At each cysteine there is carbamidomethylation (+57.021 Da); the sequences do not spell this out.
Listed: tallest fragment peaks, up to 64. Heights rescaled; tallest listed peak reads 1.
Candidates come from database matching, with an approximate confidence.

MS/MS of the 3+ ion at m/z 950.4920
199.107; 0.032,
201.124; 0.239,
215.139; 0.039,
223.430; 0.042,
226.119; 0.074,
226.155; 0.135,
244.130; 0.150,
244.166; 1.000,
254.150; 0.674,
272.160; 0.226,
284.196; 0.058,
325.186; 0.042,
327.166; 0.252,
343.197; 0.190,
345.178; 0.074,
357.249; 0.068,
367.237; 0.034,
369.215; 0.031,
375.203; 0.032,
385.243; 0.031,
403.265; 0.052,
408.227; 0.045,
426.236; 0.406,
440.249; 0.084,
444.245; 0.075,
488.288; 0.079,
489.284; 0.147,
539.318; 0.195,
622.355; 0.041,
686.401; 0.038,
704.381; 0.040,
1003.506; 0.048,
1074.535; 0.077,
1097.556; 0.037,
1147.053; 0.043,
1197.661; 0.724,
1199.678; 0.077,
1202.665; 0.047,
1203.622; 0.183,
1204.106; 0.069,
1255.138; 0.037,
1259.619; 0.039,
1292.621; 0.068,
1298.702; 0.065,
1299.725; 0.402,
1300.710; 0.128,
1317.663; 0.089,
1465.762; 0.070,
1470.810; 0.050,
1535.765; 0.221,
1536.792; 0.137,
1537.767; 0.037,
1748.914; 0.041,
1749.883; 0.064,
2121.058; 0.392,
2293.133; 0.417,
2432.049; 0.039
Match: VTAATITAGESVNVAFDKAGEMEVTLPK
Chance of being right: 0.99
Modifications: none
Molecular formula: C124H205N31O43S
Share of listed intensity explained: 62%
Backbone bonds with an ion: 15 of 27
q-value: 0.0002
Neutral mass: 2848.454 Da
Stretches of unproven order: V1-T2, I6-A8, G9-V12, N13-V14, A15-F16, G20-M22, V24-T25, P27-K28
Matched peaks: 201.124 b2, 215.139 int TI, 226.155 y2-18, 244.130 int DK, 244.166 y2, 254.150 b3-18, 272.160 b3, 325.186 b4-18, 343.197 b4, 345.178 int TAAT, 357.249 y3, 426.236 b5-18, 444.245 b5, 539.318 b6-18, 686.401 y6, 1003.506 y9, 1074.535 y10, 1147.053 b23^2+, 1202.665 y11, 1203.622 y23^2+, 1317.663 y12, 1535.765 y14, 1748.914 y16, 2121.058 y20, 2293.133 b23

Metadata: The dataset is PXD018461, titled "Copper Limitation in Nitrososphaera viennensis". Sample source (organism): Nitrososphaera viennensis EN76. Conditions of this sample: strain: EN76; material: cells; treatment: copper limitation (TETA chelator); time: 13 days; extract: TRIzol protein extract. Protease: trypsin. Mass spectrometer: Q Exactive Plus. Multiply charged fragments may be listed at their singly charged m/z, since the data were charge-deconvoluted.